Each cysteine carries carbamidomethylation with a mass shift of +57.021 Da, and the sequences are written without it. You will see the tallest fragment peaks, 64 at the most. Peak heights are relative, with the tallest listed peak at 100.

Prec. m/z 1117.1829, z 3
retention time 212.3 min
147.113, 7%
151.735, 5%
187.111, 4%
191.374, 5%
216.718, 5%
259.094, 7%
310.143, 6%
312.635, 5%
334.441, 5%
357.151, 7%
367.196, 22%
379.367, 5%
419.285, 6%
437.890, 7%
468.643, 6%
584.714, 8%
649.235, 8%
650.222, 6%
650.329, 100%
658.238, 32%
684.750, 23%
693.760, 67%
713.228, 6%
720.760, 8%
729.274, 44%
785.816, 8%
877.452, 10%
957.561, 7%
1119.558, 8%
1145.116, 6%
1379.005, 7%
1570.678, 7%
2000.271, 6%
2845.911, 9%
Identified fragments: y1 (147.113); NQN internal (357.151); y3 (367.196); y5 (650.329); y7 (877.452); y9 (1119.558)
Possible sequences:
#1 QPNCDDPETEEAALVAVDYINQNLPWGYK (0.60)

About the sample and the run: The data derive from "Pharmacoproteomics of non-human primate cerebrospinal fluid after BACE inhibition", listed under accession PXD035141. Species of origin: Macaca mulatta. Experimental condition: material: cerebrospinal fluid. Proteolysis: trypsin. The spectra come from Q Exactive, and fragmentation was by HCD.